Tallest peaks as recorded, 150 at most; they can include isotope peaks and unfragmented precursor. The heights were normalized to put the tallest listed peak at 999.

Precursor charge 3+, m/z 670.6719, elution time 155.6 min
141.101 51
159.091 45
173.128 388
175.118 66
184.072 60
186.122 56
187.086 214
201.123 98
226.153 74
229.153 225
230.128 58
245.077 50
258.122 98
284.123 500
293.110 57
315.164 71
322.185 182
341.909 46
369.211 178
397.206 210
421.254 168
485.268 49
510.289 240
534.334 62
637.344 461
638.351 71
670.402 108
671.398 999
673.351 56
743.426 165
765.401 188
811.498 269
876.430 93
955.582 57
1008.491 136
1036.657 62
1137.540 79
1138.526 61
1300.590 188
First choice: SLPADILYEDQQCLVFR - 0.99
Monoisotopic mass: 2008.9928 Da | Precursor mass error: +0.5 ppm | Backbone bonds with an ion: 11 of 16 | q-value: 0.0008 | Neutral mass: 2008.994 Da
Identified fragments: 173.128 = a2+; 175.118 = y1+; 201.123 = b2+; 245.077 = int ED; 284.123 = int PAD; 293.110 = int YE; 322.185 = y2+; 369.211 = b4+; 397.206 = int LPAD; 421.254 = y3+; 510.289 = int PADIL; 534.334 = y4+; 637.344 = y5+; 638.351 = y5+ isotope; 673.351 = int PADILY; 765.401 = y6+; 876.430 = y7-NH3+; 1008.491 = y8+; 1137.540 = y9+; 1300.590 = y10+

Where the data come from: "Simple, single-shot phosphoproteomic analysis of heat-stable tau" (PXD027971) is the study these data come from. Species listed for the study: Macaca mulatta and Rattus norvegicus. The sample: material: dorsolateral prefrontal cortex; time: 7 years of age; age group: young; extract: heat-stable fraction, total lysate (unenriched). Protein cleavage by trypsin. Instrument of acquisition: Q Exactive.